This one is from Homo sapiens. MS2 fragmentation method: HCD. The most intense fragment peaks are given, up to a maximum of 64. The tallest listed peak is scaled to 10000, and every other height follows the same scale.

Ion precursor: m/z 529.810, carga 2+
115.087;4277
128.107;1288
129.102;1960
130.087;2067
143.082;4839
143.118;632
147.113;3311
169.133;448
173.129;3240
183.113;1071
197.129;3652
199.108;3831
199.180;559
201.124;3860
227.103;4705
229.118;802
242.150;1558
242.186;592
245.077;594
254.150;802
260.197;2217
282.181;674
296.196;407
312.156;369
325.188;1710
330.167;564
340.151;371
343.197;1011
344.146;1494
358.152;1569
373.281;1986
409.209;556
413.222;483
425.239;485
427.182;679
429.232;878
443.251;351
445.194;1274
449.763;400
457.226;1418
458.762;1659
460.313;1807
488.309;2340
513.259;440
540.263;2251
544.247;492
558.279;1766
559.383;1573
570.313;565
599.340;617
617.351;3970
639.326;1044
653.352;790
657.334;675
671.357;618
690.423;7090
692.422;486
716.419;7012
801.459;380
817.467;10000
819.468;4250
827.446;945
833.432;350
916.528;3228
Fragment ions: y1 = 147.113 | y2 = 260.197 | y3 = 373.281 | y4 = 488.309 | y5 = 617.351 | y6 = 716.419 | y7 = 817.467 | y8 = 916.528 | b2 = 143.082 | b3 = 242.150 | b4 = 343.197 | y1-H2O = 129.102 | y1-NH3 = 130.087 | y2-H2O = 242.186 | y5-H2O = 599.340 | y8-H2O++ = 449.763 | b4-H2O = 325.188 | a2 = 115.087 | internal VT-CO = 173.129 | internal VT-H2O = 183.113 | internal VT = 201.124 | internal VE = 229.118 | internal ED = 245.077 | internal TVE-H2O = 312.156 | internal TVE = 330.167 | internal VED = 344.146 | internal VTVE = 429.232 | internal TVED = 445.194 | internal VEDL = 457.226
Suggested sequence: AAVTVEDLIK, 0.99
Mods: none; Matched intensity: 59%; Cleavages seen: 8 of 9; Order not shown by the fragments: none